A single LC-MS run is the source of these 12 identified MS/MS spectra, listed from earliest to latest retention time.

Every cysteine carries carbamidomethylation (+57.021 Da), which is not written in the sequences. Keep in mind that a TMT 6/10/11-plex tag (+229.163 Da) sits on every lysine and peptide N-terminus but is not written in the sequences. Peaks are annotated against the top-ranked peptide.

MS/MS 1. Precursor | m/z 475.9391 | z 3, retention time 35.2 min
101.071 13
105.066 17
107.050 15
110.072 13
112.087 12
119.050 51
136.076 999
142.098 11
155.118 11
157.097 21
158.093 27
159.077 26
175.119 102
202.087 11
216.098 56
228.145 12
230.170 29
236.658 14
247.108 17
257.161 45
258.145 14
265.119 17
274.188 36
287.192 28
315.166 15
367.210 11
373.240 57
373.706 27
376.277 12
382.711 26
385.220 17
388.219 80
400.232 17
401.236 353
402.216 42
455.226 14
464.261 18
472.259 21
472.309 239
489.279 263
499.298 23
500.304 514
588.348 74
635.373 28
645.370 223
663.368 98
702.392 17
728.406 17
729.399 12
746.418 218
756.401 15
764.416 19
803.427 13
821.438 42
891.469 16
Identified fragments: y1 = 175.119; b1 = 287.192; b2 = 401.236; b3 = 500.304; b4 = 663.368; b5 = 764.416; b6 = 821.438; y1-NH3 = 158.093; b6-H2O = 803.427; a2 = 373.240; a3 = 472.309; a4 = 635.373; GV internal = 157.097; TG internal = 159.077; SQ internal = 216.098; YT-H2O internal = 247.108; TGV internal = 258.145; YT internal = 265.119; VSQ internal = 315.166; immonium Q = 101.071; immonium R-NH3 = 112.087; immonium Y = 136.076; cleaved tag = 230.170
Sequences that fit:
  GNVYTGVSQIR via the M+3 peak - confident, 99%

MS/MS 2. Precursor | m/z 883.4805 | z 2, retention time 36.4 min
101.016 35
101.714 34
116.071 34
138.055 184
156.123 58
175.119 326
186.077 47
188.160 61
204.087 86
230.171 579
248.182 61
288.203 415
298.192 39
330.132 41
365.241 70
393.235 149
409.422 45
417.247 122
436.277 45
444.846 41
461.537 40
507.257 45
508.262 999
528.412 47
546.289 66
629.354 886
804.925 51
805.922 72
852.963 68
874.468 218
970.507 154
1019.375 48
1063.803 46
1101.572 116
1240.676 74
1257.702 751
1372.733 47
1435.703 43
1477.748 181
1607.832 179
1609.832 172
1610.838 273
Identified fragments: y1 = 175.119; y2 = 288.203; y3 = 417.247; y4 = 546.289; y8 = 1257.702; y8++ = 629.354; y9 = 1372.733; b1 = 393.235; b2 = 508.262; b8 = 1477.748; y8-NH3 = 1240.676; a1 = 365.241; precursor-NH3++ = 874.468; PQKEEE internal = 970.507; cleaved tag = 230.171
Sequences that fit:
  YDPQKEEELR via the M+1 peak - confident, 99%

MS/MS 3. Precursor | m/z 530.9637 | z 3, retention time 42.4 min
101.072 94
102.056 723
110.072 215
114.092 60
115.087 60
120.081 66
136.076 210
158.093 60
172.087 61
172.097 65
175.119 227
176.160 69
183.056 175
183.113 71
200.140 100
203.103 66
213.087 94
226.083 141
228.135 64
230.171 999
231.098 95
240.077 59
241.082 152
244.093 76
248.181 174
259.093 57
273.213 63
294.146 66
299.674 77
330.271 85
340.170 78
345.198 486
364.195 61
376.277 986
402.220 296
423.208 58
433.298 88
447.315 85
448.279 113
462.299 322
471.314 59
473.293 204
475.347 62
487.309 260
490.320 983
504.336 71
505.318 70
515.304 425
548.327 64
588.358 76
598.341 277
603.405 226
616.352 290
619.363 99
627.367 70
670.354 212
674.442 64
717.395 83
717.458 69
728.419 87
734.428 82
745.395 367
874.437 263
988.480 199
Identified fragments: y1 = 376.277; y2 = 490.320; y3 = 603.405; b1 = 345.198; b2 = 402.220; b3 = 515.304; b4 = 616.352; b5 = 745.395; b6 = 874.437; b7 = 988.480; y2-NH3 = 473.293; b4-H2O = 598.341; a3 = 487.309; a4 = 588.358; a5 = 717.395; NL-CO internal = 200.140; TE-CO internal = 203.103; TE-H2O internal = 213.087; EN-H2O internal = 226.083; NL internal = 228.135; TE internal = 231.098; EE-H2O internal = 241.082; EN internal = 244.093; EE internal = 259.093; immonium E = 102.056; cleaved tag = 230.171
Sequences that fit:
  N[Deamidated]GITEENLNK - confident, 99%

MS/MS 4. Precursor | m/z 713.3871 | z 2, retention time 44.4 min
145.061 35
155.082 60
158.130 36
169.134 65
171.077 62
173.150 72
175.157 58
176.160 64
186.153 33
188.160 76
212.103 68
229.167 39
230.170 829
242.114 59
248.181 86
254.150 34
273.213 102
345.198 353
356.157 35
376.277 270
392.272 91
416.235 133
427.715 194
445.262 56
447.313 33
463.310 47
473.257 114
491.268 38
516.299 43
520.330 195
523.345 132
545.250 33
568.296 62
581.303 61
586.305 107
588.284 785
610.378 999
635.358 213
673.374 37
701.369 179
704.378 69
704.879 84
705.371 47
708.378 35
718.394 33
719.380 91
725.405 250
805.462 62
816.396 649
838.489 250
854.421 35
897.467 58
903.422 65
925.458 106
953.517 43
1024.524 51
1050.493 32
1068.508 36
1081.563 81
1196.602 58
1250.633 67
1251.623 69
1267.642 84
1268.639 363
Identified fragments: y1 = 376.277; y2 = 523.345; y3 = 610.378; y4 = 725.405; y5 = 838.489; y6 = 953.517; b1 = 345.198; b2 = 473.257; b3 = 588.284; b4 = 701.369; b5 = 816.396; b6 = 903.422; b7 = 1050.493; y4-NH3 = 708.378; a2 = 445.262; a4 = 673.374; precursor-H2O++ = 704.378; precursor-NH3++ = 704.879; cleaved tag = 230.170
Sequences that fit:
  DQDLN[Deamidated]SFK - confident, 99%

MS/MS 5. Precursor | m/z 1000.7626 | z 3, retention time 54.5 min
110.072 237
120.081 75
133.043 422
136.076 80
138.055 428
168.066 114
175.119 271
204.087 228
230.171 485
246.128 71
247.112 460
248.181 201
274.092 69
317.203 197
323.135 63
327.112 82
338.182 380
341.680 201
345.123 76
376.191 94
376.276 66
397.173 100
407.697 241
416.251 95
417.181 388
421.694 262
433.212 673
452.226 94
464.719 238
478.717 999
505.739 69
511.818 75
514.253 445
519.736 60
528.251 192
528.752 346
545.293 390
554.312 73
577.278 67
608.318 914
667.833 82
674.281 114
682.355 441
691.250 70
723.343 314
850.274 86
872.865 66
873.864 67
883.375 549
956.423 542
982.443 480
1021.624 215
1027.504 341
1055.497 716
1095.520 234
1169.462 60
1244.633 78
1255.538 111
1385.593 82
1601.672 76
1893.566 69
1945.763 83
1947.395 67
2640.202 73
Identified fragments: y1 = 175.119; y2 = 338.182; y3 = 452.226; y5 = 608.318; y6 = 723.343; y7 = 883.375; y8 = 982.443; y9 = 1095.520; b1 = 416.251; b2 = 545.293; b3 = 682.355; b3++ = 341.680; b4++ = 421.694; b5 = 956.423; b5++ = 478.717; b6 = 1055.497; b6++ = 528.251; b12++ = 872.865; b6-NH3++ = 519.736; a6 = 1027.504; PSC-H2O internal = 327.112; PSC internal = 345.123; immonium H = 110.072; immonium C(cam) = 133.043; immonium Y = 136.076; cleaved tag = 230.171; b6++ M+1 = 528.752
Sequences that fit:
  WEHCNVPSCSEECIVCN[Deamidated]GVNYR via the M+1 peak - fairly confident, 90%

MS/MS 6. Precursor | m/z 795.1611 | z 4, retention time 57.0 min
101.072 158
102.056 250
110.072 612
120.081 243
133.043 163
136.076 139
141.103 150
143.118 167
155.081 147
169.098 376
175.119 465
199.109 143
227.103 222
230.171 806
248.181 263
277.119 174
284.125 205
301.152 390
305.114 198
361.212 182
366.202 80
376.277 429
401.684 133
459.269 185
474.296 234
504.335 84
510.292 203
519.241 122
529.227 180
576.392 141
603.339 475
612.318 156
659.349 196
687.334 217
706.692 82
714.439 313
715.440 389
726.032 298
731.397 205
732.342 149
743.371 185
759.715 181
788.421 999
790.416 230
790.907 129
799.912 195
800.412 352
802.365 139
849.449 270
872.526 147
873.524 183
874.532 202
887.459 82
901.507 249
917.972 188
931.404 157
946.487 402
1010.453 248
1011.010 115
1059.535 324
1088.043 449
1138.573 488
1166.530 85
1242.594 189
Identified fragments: y1 = 175.119; y4 = 459.269; y6 = 659.349; y8 = 887.459; y11 = 1242.594; y13++ = 743.371; y14++ = 799.912; y15++ = 849.449; y16++ = 917.972; y16+++ = 612.318; y17++ = 946.487; y18++ = 1011.010; y19++ = 1059.535; y19+++ = 706.692; y20++ = 1088.043; y21++ = 1138.573; b1 = 361.212; b2 = 474.296; b3 = 603.339; b4 = 731.397; b5 = 788.421; b6 = 901.507; y14-H2O++ = 790.907; precursor-H2O++++ = 790.416; GP internal = 155.081; PE-CO internal = 199.109; PE internal = 227.103; GPE internal = 284.125; immonium Q = 101.072; immonium E = 102.056; immonium H = 110.072; cleaved tag = 230.171; y14++ M+1 = 800.412
Sequences that fit:
  MLEQGITGPEGHVLSRPEEVEAEAVNR via the M+1 peak - confident, 99%

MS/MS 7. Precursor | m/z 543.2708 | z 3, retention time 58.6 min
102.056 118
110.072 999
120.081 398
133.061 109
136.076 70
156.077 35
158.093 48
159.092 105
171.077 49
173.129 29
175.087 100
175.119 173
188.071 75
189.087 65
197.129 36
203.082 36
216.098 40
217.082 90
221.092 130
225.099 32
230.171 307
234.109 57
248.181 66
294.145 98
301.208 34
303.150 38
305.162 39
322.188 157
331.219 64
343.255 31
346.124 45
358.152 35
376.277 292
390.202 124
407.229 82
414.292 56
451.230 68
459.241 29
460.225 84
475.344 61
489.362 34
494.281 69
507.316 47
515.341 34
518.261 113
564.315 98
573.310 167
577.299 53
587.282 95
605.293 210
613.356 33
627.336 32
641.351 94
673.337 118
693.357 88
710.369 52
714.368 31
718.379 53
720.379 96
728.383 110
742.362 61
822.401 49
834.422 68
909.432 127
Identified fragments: y1 = 175.119; y2 = 322.188; y3 = 451.230; y4 = 564.315; y5 = 693.357; y6 = 822.401; y7 = 909.432; b1 = 390.202; b2 = 518.261; b3 = 605.293; b4 = 718.379; y1-NH3 = 158.093; y2-NH3 = 305.162; b3-H2O = 587.282; a3 = 577.299; SEE internal = 346.124; immonium E = 102.056; immonium F = 120.081; cleaved tag = 230.171
Sequences that fit:
  CQSLSEELEFR via the M+1 peak - fairly confident, 90%

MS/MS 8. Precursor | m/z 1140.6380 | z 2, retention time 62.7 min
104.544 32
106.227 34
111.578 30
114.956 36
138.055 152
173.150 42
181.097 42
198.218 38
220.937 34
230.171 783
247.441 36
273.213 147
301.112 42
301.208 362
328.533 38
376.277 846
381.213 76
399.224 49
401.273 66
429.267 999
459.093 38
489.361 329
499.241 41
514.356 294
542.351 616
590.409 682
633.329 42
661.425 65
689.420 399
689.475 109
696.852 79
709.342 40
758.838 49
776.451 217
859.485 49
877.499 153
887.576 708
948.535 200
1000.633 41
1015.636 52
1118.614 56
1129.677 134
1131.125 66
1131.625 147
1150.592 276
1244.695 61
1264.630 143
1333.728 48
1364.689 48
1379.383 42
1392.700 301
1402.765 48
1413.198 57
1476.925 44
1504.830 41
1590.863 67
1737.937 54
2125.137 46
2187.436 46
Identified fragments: y1 = 376.277; y2 = 489.361; y3 = 590.409; y4 = 689.475; y6 = 887.576; y7 = 1015.636; y8 = 1129.677; y9 = 1244.695; y11 = 1402.765; y13 = 1590.863; y14 = 1737.937; b1 = 301.208; b2 = 429.267; b3 = 542.351; b4 = 689.420; b5 = 776.451; b6 = 877.499; b7 = 948.535; b9 = 1150.592; b10 = 1264.630; b11 = 1392.700; b6-H2O = 859.485; a1 = 273.213; a2 = 401.273; a3 = 514.356; a4 = 661.425; precursor-H2O++ = 1131.125; precursor-NH3++ = 1131.625; PTVT internal = 399.224; cleaved tag = 230.171
Sequences that fit:
  AQIFSTASDNQPTVTIK via the M+1 peak - confident, 99%

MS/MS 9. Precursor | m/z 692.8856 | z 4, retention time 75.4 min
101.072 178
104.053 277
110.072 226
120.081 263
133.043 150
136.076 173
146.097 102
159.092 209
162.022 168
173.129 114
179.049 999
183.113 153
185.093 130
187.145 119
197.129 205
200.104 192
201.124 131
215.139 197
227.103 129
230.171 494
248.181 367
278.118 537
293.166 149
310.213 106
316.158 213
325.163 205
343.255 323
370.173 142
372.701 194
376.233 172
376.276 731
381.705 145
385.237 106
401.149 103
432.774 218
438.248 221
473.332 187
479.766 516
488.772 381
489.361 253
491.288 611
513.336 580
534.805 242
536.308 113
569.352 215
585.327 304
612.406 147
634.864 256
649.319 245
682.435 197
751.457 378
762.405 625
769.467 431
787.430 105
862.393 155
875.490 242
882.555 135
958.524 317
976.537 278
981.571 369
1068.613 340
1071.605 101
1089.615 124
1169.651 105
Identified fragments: y1 = 376.276; y2 = 513.336; y3 = 612.406; y7 = 981.571; y7++ = 491.288; y8++ = 534.805; y9 = 1169.651; y9++ = 585.327; y10++ = 634.864; b1 = 343.255; b3 = 569.352; b4 = 682.435; b5 = 769.467; b6 = 882.555; b8 = 1068.613; b5-H2O = 751.457; PSGQ internal = 370.173; immonium Q = 101.072; immonium M = 104.053; immonium H = 110.072; cleaved tag = 230.171
Sequences that fit:
  IPEISIADMTAQVTSPSGQVHK via the M+1 peak - confident, 99%

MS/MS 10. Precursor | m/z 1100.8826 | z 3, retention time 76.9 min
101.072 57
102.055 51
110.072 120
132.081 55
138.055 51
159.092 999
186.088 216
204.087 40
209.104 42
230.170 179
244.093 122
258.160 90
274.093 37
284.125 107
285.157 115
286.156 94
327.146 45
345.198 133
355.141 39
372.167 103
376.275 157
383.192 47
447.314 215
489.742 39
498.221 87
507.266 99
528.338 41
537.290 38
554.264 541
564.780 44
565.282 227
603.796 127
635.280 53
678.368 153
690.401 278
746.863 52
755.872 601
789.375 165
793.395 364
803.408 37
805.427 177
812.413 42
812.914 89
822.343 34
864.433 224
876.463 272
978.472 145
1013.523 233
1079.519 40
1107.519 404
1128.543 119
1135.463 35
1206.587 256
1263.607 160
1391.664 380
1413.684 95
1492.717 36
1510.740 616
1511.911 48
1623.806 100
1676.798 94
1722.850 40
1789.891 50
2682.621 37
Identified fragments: y1 = 376.275; y2 = 447.314; y4 = 690.401; y5 = 805.427; y6 = 876.463; y7 = 1013.523; y7++ = 507.266; y8 = 1128.543; y8++ = 564.780; y11 = 1413.684; y12 = 1510.740; y12++ = 755.872; y13 = 1623.806; y13++ = 812.413; b1 = 345.198; b3 = 565.282; b4 = 678.368; b5 = 793.395; b6 = 864.433; b7 = 978.472; b8 = 1107.519; b9 = 1206.587; b10 = 1263.607; b11 = 1391.664; b14 = 1789.891; y12-H2O = 1492.717; y12-H2O++ = 746.863; y13-H2O++ = 803.408; a3 = 537.290; a8 = 1079.519; AN internal = 186.088; HA internal = 209.104; NE internal = 244.093; WV-CO internal = 258.160; PGE internal = 284.125; VGQ internal = 285.157; WV internal = 286.156; GQW internal = 372.167; PGEV internal = 383.192; PGEVD internal = 498.221; PGEVDH internal = 635.280; immonium Q = 101.072; immonium E = 102.055; immonium H = 110.072; immonium W = 159.092; cleaved tag = 230.170; y13++ M+1 = 812.914
Sequences that fit:
  DGYLDANEVGQWVLPGEVDHADNEAK via the M+1 peak - confident, 99%

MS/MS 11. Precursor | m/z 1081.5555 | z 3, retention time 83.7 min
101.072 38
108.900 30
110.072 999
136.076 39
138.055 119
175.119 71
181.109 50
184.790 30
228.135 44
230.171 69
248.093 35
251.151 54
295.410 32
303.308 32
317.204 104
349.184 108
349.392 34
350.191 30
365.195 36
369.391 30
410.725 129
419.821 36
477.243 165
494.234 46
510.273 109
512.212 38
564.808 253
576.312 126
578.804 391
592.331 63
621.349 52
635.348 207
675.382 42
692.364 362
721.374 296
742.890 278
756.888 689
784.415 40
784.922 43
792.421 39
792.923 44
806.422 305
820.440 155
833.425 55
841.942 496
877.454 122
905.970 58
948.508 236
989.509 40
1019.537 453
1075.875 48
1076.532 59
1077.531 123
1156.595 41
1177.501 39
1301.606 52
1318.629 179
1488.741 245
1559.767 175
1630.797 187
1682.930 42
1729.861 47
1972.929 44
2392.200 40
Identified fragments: y1 = 175.119; y3 = 349.184; y4 = 477.243; y5 = 576.312; y6 = 675.382; y9 = 989.509; y10 = 1076.532; y12 = 1318.629; y14 = 1488.741; y15 = 1559.767; y16 = 1630.797; y17 = 1729.861; b1 = 317.204; b3 = 592.331; b4 = 721.374; b5 = 820.440; b6 = 948.508; b7 = 1019.537; b8 = 1156.595; b8++ = 578.804; b9++ = 635.348; b10++ = 692.364; b11++ = 756.888; b12++ = 806.422; b13++ = 841.942; b14++ = 877.454; b15++ = 905.970; y12-NH3 = 1301.606; b13-NH3++ = 833.425; VQ internal = 228.135; HL internal = 251.151; HLN internal = 365.195; HLNE internal = 494.234; immonium Q = 101.072; immonium H = 110.072; cleaved tag = 230.171; y10 M+1 = 1077.531
Sequences that fit:
  SFQEVQAHLNEVAAGLNQSANEVVQSSR via the M+1 peak - confident, 99%

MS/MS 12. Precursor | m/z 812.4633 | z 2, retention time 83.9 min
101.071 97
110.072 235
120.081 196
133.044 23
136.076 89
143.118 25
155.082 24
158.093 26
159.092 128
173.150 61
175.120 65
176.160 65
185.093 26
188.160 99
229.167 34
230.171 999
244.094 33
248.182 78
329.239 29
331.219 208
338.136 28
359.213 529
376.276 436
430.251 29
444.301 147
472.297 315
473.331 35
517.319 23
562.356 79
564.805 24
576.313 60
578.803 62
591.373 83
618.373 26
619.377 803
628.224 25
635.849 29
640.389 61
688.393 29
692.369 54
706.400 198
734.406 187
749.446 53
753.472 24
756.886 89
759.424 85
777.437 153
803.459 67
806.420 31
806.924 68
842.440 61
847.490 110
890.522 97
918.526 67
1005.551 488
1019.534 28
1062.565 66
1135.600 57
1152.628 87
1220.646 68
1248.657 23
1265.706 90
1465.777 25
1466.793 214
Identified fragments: y1 = 376.276; y2 = 562.356; y4 = 734.406; y5 = 847.490; y6 = 918.526; y8 = 1152.628; y9 = 1265.706; b1 = 359.213; b2 = 472.297; b4 = 706.400; b5 = 777.437; b6 = 890.522; b7 = 1005.551; b8 = 1062.565; b9 = 1248.657; y8-NH3 = 1135.600; b4-H2O = 688.393; b5-H2O = 759.424; a1 = 331.219; a2 = 444.301; a3 = 591.373; a5 = 749.446; precursor-H2O++ = 803.459; immonium F = 120.081; immonium W = 159.092; cleaved tag = 230.171
Sequences that fit:
  ELFSALN[Deamidated]GWK - confident, 99%

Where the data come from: The sample is from Oreochromis niloticus niloticus. Conditions of this sample: fraction: 5. The proteins underwent trypsin digestion. MS/MS on Q Exactive, fragmentation by HCD.